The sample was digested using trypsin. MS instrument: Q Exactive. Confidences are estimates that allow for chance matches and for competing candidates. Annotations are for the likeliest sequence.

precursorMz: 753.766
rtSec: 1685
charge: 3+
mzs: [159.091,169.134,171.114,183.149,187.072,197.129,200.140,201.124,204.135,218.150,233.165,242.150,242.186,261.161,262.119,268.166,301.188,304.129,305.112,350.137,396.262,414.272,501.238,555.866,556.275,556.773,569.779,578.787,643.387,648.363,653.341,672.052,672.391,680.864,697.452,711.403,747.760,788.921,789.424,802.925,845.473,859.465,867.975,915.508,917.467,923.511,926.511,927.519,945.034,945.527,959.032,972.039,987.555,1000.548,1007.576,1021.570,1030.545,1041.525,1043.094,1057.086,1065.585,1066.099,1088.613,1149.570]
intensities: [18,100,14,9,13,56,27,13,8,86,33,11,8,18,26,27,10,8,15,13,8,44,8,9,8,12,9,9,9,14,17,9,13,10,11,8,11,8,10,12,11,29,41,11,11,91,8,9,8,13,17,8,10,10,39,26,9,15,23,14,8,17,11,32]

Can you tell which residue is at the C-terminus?
K (lysine).

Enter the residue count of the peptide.
It has 18 residues.

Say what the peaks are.
923.511 b14++, 218.150 y2, 414.272 y4, 233.165 a2, 1149.570 b9, 859.465 b13++, 268.166 internal-PVA, 200.140 y2-H2O, 1021.570 b16++, 261.161 b2, 159.091 imm W, 653.341 b10++, 1057.086 b17++, 201.124 y2-NH3, 802.925 b12++, 917.467 b7-H2O, 747.760 prec-H2O+++, 555.866 y9++, 396.262 y4-H2O, 972.039 b15++

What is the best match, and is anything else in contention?
IFEFNRQVDRWILKPVAK
Probability correct: 0.99
Close rivals: none close

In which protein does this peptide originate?
Putative VacJ-like lipoprotein (NITMOv2_4549, A0A0K2GJ00), residues 93 to 110.

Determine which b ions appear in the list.
b2, b9, b10, b12, b13, b14, b15, b16 and b17.